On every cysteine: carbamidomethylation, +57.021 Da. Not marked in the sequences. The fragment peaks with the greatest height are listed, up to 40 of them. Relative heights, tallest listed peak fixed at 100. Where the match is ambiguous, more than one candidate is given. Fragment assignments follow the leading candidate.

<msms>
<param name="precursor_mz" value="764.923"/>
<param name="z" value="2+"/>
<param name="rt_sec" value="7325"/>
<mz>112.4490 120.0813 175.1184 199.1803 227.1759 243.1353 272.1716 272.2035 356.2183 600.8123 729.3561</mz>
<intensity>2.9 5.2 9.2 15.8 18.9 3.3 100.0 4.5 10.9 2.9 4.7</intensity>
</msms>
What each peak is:
mz,ion
175.1184,y1+ +R
272.1716,y2+ +P
729.3561,y7+
227.1759,b2+ +LL
356.2183,b3+ +E
199.1803,a2+
243.1353,LE internal
120.0813,imm F
Candidate sequences:
1) LLELFALVGDADPR (prob. 90%)
PTMs: none
Theoretical neutral mass: 1527.8297 Da
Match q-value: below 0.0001
Neutral mass: 1527.831 Da
Order taken from the database: L4-L7, V8-D12

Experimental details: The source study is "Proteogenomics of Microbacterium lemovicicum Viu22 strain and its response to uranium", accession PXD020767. Sampled organism(s): Microbacterium sp. LEw-1055. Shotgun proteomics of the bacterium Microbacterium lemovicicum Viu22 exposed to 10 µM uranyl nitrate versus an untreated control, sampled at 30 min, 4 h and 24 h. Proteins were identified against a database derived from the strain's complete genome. Sample details: strain: Viu22. enzyme=trypsin. The measurements were made on Q Exactive HF.